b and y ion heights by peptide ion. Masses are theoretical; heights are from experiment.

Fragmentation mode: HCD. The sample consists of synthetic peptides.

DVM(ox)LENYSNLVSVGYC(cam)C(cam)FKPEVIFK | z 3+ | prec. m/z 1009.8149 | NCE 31
147.1128; 18.1 <y(1)>
215.1026; 24.7 <b(2)>
294.1812; 36.1 <y(2)>
362.1380; 100.0 <b(3)>
407.2653; 14.7 <y(3)>
475.2221; 14.3 <b(4)>
604.2647; 12.2 <b(5)>
732.4291; 52.0 <y(6)>
774.3729; 25.1 <y(12)++>
860.5240; 9.0 <y(7)>
867.4231; 22.5 <y(14)++>
881.3710; 7.7 <b(7)>
916.9573; 12.9 <y(15)++>
973.4993; 11.8 <y(16)++>
1007.5924; 5.2 <y(8)>
1074.0369; 14.8 <y(18)++>
1155.5685; 8.4 <y(19)++>
1167.6230; 11.7 <y(9)>
1212.5900; 11.9 <y(20)++>
1277.1112; 6.0 <y(21)++>
1327.6537; 11.7 <y(10)>
1490.7170; 9.3 <y(11)>
1547.7385; 39.2 <y(12)>
1646.8069; 7.7 <y(13)>
1733.8390; 22.6 <y(14)>
1832.9073; 7.3 <y(15)>

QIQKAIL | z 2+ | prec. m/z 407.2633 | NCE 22
132.1019; 100.0 <y(1)>
242.1499; 14.0 <b(2)>
245.1860; 17.6 <y(2)>
285.1739; 3.7 <b(5)++>
286.6920; 5.9 <y(5)++>
316.2231; 2.0 <y(3)>
341.7159; 13.1 <b(6)++>
343.2340; 1.8 <y(6)++>
370.2085; 3.3 <b(3)>
444.3181; 21.7 <y(4)>
498.3035; 2.9 <b(4)>
569.3406; 23.5 <b(5)>
572.3766; 40.3 <y(5)>
682.4246; 25.2 <b(6)>
685.4607; 4.1 <y(6)>

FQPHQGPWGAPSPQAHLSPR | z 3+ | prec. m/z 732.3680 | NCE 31
175.1190; 18.8 <y(1)>
272.1717; 13.9 <y(2)>
276.1343; 39.1 <b(2)>
305.1770; 9.6 <y(5)++>
340.6956; 2.2 <y(6)++>
359.2037; 22.8 <y(3)>
404.7249; 2.0 <y(7)++>
453.2512; 100.0 <y(8)++>
472.2878; 20.8 <y(4)>
496.7672; 11.4 <y(9)++>
510.2459; 9.8 <b(4)>
518.2434; 9.3 <b(9)++>
545.2936; 54.5 <y(10)++>
553.7620; 5.8 <b(10)++>
580.8122; 8.5 <y(11)++>
609.3467; 33.6 <y(5)>
638.3045; 11.9 <b(5)>
680.3839; 30.8 <y(6)>
695.3260; 9.7 <b(6)>
702.3625; 3.3 <y(13)++>
750.8890; 8.3 <y(14)++>
779.3997; 20.9 <y(15)++>
808.4424; 14.5 <y(7)>
843.4290; 11.5 <y(16)++>
862.4080; 2.8 <b(16)++>
905.4952; 57.3 <y(8)>
911.9584; 6.4 <y(17)++>
960.4848; 46.9 <y(18)++>
978.4581; 8.2 <b(8)>
992.5272; 24.7 <y(9)>
1035.4795; 9.4 <b(9)>
1089.5800; 79.5 <y(10)>
1106.5166; 36.1 <b(10)>
1160.6171; 2.8 <y(11)>
1217.6385; 13.8 <y(12)>
1290.6014; 6.6 <b(12)>

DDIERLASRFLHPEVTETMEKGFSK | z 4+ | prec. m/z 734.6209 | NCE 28
147.1128; 15.4 <y(1)>
234.1448; 12.9 <y(2)>
283.6685; 3.4 <y(5)++>
381.2133; 2.9 <y(3)>
413.7100; 5.5 <y(7)++>
438.2347; 13.8 <y(4)>
464.2339; 14.1 <y(8)++>
485.2564; 2.4 <b(12)+++>
517.6073; 2.3 <b(13)+++>
528.7551; 3.2 <y(9)++>
560.6215; 60.7 <b(14)+++>
566.3297; 9.3 <y(5)>
579.2790; 9.9 <y(10)++>
593.6443; 28.7 <b(15)+++>
627.3135; 18.0 <y(16)+++>
627.3269; 18.0 <b(16)+++>
628.8132; 3.7 <y(11)++>
658.8515; 6.8 <b(11)++>
670.3411; 19.9 <b(17)+++>
695.3723; 20.7 <y(6)>
704.0236; 12.6 <b(18)+++>
727.3810; 100.0 <b(12)++>
741.8609; 32.2 <y(13)++>
742.3730; 21.4 <b(6)>
826.4128; 19.9 <y(7)>
833.4163; 4.2 <b(21)+++>
840.4286; 19.1 <b(14)++>
889.9628; 14.5 <b(15)++>
901.4463; 8.4 <b(23)+++>
927.4604; 21.4 <y(8)>
940.4867; 7.7 <b(16)++>
1005.0080; 15.6 <b(17)++>
1018.5172; 19.3 <y(17)++>
1055.5319; 4.8 <b(18)++>
1056.5031; 10.1 <y(9)>
1157.5507; 12.0 <y(10)>
1185.5734; 4.3 <b(20)++>

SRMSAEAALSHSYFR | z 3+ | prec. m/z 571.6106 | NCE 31
175.1190; 7.2 <y(1)>
355.1745; 14.3 <y(5)++>
367.1685; 6.6 <b(7)++>
398.6905; 11.2 <y(6)++>
402.6871; 2.5 <b(8)++>
455.2325; 2.7 <y(7)++>
459.2291; 2.2 <b(9)++>
485.2507; 3.5 <y(3)>
526.2696; 2.6 <y(9)++>
571.2746; 100.0 <b(11)++>
572.2827; 54.6 <y(4)>
662.2927; 10.9 <b(6)>
696.3223; 6.8 <b(13)++>
709.3416; 14.0 <y(5)>
733.3298; 15.7 <b(7)>
735.3457; 2.1 <y(13)++>
796.3737; 27.8 <y(6)>
804.3669; 27.1 <b(8)>
909.4577; 6.5 <y(7)>
917.4509; 6.7 <b(9)>
1004.4830; 9.1 <b(10)>

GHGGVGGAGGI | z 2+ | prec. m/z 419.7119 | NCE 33
132.1019; 100.0 <y(1)>
189.1234; 65.4 <y(2)>
195.0876; 24.2 <b(2)>
246.1448; 16.9 <y(3)>
252.1091; 10.2 <b(3)>
261.6246; 3.8 <b(7)++>
297.1432; 21.7 <b(8)++>
309.1306; 15.0 <b(4)>
317.1819; 1.7 <y(4)>
325.6539; 8.3 <b(9)++>
374.2034; 0.5 <y(5)>
408.1990; 19.3 <b(5)>
465.2205; 8.3 <b(6)>
522.2419; 33.9 <b(7)>
593.2791; 20.0 <b(8)>
650.3005; 16.5 <b(9)>
707.3220; 32.2 <b(10)>